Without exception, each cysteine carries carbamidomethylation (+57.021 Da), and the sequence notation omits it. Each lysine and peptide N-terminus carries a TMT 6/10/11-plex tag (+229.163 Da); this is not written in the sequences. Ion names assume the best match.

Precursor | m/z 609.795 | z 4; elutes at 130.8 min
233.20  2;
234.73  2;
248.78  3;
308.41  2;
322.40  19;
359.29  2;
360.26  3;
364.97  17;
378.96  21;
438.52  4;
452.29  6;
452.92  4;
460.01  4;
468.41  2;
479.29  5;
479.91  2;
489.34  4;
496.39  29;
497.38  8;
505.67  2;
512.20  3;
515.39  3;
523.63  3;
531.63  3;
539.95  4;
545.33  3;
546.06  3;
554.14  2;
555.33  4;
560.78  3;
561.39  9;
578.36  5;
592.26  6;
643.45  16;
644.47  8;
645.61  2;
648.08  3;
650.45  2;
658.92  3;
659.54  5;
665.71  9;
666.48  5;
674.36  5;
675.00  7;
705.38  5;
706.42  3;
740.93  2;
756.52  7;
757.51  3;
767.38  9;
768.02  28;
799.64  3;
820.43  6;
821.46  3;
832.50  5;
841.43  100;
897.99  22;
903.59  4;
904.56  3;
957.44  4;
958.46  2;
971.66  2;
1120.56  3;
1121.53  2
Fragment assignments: 360.26 is y_3 +GQR, 489.34 is y_4 +E, 705.38 is y_6 +SE, 820.43 is y_7 +D, 957.44 is y_8 +H, 1120.56 is y_9 +Y, 560.78 is y_9²⁺, 674.36 is y_11²⁺ +QV, 767.38 is y_12²⁺ +W, 359.29 is b_1 +E, 496.39 is b_2 +H, 643.45 is b_3 +F, 322.40 is b_3²⁺, 756.52 is b_4 +I, 378.96 is b_4²⁺, 903.59 is b_5 +F, 452.29 is b_5²⁺, 545.33 is b_6²⁺ +W, 658.92 is b_8²⁺ +QV, 665.71 is y_11-H2O²⁺ or y_11-NH3²⁺, 497.38 is b_2 M+1, 644.47 is b_3 M+1, 757.51 is b_4 M+1, 821.46 is y_7 M+1, 904.56 is b_5 M+1, 958.46 is y_8 M+1, 1121.53 is y_9 M+1
Call: EHFIFWQVYHDSEEGQR
Posterior probability: 99%
Modifications: only the fixed ones
Molecular formula: C109[13C]4H155N28[15N]O32
Calculated mass: 2435.1497 Da
Intensity explained: 40%
Bonds covered: 12 of 16
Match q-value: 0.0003
Protein's organism: Homo sapiens
Observed mass: 2435.151 Da
Residues whose order the peaks leave open: Q7-V8, S12-E13, G15-R17

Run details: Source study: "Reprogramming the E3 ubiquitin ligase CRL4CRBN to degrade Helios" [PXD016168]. The sample under study is from Homo sapiens. Sample conditions: run type: fraction series; strain: Jurkat; material: cells; health: T-cell acute lymphoblastic leukemia cell line; time: 4 hours; tmt channels: vehicle (DMSO) x3, ALV1 1 µM, ALV2 1 µM; fraction: 13. Digestion enzyme: trypsin. MS2 spectra: CID, acquired on Orbitrap Fusion Lumos. Expect fragment mass errors of up to 0.5 m/z.